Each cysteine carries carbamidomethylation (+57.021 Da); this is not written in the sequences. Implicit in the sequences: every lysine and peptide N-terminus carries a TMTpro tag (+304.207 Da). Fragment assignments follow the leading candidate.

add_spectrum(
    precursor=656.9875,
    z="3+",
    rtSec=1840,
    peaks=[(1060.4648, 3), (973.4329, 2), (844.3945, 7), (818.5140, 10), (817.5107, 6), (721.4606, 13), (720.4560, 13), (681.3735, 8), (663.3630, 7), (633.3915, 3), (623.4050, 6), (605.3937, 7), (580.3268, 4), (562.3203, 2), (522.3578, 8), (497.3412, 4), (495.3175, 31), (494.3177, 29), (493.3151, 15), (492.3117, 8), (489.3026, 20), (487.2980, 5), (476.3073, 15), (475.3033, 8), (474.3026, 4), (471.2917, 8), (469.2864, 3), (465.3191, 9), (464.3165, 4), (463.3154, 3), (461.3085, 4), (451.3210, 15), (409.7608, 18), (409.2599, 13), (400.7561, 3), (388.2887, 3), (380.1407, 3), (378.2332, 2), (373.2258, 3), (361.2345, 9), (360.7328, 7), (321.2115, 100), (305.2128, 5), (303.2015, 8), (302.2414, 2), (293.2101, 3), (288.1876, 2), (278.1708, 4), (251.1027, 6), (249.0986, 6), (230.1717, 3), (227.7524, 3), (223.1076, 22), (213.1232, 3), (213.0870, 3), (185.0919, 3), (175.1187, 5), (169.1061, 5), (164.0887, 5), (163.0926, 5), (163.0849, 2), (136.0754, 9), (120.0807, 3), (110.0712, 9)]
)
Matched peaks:
175.1187 y1
844.3945 y7
973.4329 y8
1060.4648 y9
580.3268 b3
681.3735 b4
562.3203 b3-H2O
663.3630 b4-H2O
120.0807 immonium F
136.0754 immonium Y
305.2128 whole tag
Possible peptides:
* TSSTLDSEGTFNSYR [strong]
PTMs: only the fixed ones
Error: +0.5 ppm
Explained intensity: 10%
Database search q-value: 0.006
From protein: TBC1 domain family member 5 (TBC1D5, Q92609)
Order not shown by the fragments: T1-S3, L5-D6, G9-Y14

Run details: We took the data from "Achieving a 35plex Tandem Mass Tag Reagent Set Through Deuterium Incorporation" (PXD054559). Taxonomy: Homo sapiens. Protein digestion was performed with trypsin. The fragments were produced by HCD.